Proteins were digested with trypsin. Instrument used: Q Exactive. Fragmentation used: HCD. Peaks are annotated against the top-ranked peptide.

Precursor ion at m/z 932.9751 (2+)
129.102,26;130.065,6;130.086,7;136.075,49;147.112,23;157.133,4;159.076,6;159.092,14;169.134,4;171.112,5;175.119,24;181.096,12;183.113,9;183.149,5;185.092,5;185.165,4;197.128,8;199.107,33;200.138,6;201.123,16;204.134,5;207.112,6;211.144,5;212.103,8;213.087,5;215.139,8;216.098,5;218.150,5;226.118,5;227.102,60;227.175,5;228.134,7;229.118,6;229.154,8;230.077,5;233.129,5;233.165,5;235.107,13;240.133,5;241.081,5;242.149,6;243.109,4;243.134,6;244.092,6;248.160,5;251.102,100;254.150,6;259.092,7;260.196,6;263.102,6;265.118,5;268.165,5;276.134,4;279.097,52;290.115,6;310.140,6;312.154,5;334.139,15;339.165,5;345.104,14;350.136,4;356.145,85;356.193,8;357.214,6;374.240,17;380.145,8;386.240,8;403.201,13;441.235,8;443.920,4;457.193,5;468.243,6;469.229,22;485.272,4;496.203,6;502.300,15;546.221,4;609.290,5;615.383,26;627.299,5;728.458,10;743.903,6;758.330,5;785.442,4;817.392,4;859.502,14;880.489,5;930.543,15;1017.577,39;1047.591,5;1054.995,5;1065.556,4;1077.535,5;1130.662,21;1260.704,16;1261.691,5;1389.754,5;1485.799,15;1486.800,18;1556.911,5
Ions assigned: 147.112 y(1), 260.196 y(2), 374.240 y(3), 502.300 y(4), 615.383 y(5), 728.458 y(6), 859.502 y(7), 930.543 y(8), 1017.577 y(9), 1130.662 y(10), 1485.799 y(13), 279.097 b(2), 380.145 b(3), 129.102 y(1)-H2O, 130.086 y(1)-NH3, 357.214 y(3)-NH3, 485.272 y(4)-NH3, 251.102 a(2), 290.115 int SAM, 356.145 int PEE, 356.193 int LQN, 403.201 int ISAM, 457.193 int TPEE, 469.229 int PEEI, 627.299 int PEEISA, 136.075 imm(Y), 1486.800 y(13) isotope
Sequences that fit:
1) DYTPEEISAMILQNLK (prob. 99%)
Mods: none | Calculated mass: 1863.9288 Da | Error: +3.7 ppm | Bond coverage: 12 of 15 | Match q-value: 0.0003 | Measured neutral mass: 1863.936 Da